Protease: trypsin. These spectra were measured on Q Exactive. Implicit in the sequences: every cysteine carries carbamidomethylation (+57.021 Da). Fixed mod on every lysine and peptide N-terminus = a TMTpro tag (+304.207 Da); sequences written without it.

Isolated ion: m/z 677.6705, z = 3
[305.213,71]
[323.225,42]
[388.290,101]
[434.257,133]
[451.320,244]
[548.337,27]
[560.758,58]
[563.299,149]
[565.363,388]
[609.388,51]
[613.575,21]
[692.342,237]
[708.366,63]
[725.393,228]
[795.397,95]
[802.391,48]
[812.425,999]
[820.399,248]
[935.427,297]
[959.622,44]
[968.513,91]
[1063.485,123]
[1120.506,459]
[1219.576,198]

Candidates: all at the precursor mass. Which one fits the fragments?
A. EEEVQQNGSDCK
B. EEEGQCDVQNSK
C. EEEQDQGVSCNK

Answer: C (EEEQDQGVSCNK).

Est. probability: 0.99
Assigned peaks: 305.21: whole tag, 434.26: b1, 451.32: y1, 548.34: y2-NH3, 563.30: b2, 565.36: y2, 692.34: b3, 708.37: y3-NH3, 725.39: y3, 795.40: y4-NH3, 802.39: b4-H2O, 812.43: y4, 820.40: b4, 935.43: b5, 968.51: y6, 1063.49: b6, 1120.51: b7, 1219.58: b8